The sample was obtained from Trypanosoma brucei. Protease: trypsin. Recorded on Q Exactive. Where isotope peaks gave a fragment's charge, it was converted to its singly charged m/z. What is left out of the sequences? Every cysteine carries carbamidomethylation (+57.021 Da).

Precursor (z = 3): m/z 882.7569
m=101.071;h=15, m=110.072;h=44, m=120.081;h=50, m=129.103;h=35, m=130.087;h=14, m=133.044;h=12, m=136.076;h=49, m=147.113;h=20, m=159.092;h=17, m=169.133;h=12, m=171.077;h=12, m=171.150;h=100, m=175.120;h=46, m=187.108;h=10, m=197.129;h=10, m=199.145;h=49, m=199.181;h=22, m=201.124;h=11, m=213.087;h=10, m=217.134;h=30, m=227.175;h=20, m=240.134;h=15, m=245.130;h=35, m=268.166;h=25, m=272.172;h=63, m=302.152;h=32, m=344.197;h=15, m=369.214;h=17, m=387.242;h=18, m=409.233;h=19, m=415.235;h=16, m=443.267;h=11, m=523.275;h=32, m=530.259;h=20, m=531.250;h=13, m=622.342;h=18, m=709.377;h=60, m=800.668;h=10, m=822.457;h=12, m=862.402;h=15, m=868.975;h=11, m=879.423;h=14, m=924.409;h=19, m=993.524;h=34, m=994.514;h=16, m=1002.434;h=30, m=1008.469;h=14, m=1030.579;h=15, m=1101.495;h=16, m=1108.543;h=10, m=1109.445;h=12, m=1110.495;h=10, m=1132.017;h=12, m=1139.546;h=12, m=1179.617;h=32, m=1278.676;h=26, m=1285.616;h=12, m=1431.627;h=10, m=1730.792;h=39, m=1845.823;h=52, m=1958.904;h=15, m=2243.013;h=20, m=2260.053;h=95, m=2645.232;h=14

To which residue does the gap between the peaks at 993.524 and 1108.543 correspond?
The step is 115.019; aspartate (D) has residue mass 115.027 and matches it.

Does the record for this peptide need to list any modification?
Yes. The peptide carries the following: deamidation on N9.

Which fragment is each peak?
y1 +R 175.12, y2 +P 272.17, y3 +H 409.23, y4 +N 523.28, y5 +V 622.34, y6 +S 709.38, y7 +L 822.46, y9 +GN 993.52, y10 +D 1108.54, y15 1730.79, y16 +N(deam) 1845.82, y17 +I 1958.90, y18^2 +G 1008.47, y20 +PF 2260.05, b2 +VV 199.15, y20-17 2243.01, b3-18 268.17, b4-18 369.21, a2 171.15, int. VS 187.11, int. LS 201.12, int. PF-28 217.13, int. PF 245.13, int. PFG 302.15, int. PFGI 415.24, int. PFGIN(deam) 530.26, imm(H) 110.07, imm(F) 120.08, imm(C(cam)) 133.04, imm(Y) 136.08

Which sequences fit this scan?
#1 VVSTPFGIN(deam)GLECYDGNLSVNHPR [0.98]